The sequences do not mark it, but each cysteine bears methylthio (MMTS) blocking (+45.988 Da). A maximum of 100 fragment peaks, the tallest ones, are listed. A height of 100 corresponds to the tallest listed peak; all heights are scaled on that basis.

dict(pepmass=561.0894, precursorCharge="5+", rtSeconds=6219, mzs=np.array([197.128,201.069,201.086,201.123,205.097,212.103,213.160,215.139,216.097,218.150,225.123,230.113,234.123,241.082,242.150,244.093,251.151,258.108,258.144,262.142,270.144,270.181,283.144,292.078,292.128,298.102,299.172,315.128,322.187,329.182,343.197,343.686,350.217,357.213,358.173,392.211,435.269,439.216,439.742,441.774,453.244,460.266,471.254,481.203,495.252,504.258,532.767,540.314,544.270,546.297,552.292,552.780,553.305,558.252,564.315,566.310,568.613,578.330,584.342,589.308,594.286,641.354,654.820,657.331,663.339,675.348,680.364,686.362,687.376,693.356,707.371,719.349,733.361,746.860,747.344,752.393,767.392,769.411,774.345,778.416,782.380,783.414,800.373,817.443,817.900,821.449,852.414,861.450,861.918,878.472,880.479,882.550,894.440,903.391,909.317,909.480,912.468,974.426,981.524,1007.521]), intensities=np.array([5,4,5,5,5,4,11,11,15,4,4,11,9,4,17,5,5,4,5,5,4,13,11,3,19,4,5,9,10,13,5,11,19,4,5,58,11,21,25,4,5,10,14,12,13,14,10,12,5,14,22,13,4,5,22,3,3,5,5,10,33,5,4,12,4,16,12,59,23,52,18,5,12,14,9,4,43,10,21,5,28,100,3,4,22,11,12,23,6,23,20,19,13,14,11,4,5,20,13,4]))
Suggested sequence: VLHIDKQDHYGGEAASVTLSQLYEK
Confidence: secure
Elemental formula: C124H193N33O41; Calculated monoisotopic mass: 2800.4032 Da; Mass error: +2.7 ppm; Share of listed intensity explained: 18%; Backbone bonds with an ion: 11 of 24; Species: Saccharomyces cerevisiae; Measured neutral mass: 2800.411 Da; Stretches of unproven order: V1-L2, I4-D5, K6-E13, S16-V17, Q21-L22, Y23-K25
Ions assigned: 767.392 = y6 | 782.380 = b14++ | 817.900 = b15++ | 439.216 = y3 | 880.479 = y7 | 350.217 = b3 | 746.860 = b13++ | 981.524 = y8 | 852.414 = b16-H2O++ | 680.364 = y5 | 213.160 = b2 | 258.144 = y2-H2O | 578.330 = b5 | 663.339 = y5-NH3

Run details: Biological source: Saccharomyces cerevisiae. The sample: material: whole cell lysate, affinity pulldown eluate; medium: YPD; time: mid-exponential phase. Proteolysis: trypsin. Source instrument: Q Exactive.